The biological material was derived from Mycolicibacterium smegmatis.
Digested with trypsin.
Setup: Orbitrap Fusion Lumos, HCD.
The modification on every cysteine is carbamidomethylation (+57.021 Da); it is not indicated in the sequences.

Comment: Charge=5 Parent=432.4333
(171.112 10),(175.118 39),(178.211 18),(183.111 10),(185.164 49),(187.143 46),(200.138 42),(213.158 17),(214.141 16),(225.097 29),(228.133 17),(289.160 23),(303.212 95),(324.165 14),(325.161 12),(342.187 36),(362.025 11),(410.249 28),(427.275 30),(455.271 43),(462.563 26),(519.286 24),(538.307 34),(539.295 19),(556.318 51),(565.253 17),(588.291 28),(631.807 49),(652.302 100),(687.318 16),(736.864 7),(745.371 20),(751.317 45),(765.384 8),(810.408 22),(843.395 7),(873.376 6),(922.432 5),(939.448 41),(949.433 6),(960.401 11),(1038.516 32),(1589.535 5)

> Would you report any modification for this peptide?
No, nothing to report.

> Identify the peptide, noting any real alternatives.
QRGITINISHVEYQTDKR
Match confidence: 0.99
Other contenders: n/a

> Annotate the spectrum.
y2 at 303.212 | b5 at 556.318 | y10++ at 631.807 | b4 at 455.271 | int. IN-CO at 200.138 | y7 at 939.448 | y1 at 175.118 | b3 at 342.187 | b5-H2O at 538.307 | y8 at 1038.516 | a4 at 427.275 | int. SH at 225.097 | y9++ at 588.291 | y4 at 519.286 | y6 at 810.408 | y12++ at 745.371 | b5-NH3 at 539.295 | int. IN at 228.133 | int. SHV at 324.165 | b3-NH3 at 325.161 | int. GI at 171.112 | y12-NH3++ at 736.864

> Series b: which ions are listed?
b3, b4 and b5.

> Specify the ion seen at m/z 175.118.
m/z 175.118, ion y1, the last residue (R), charge 1+.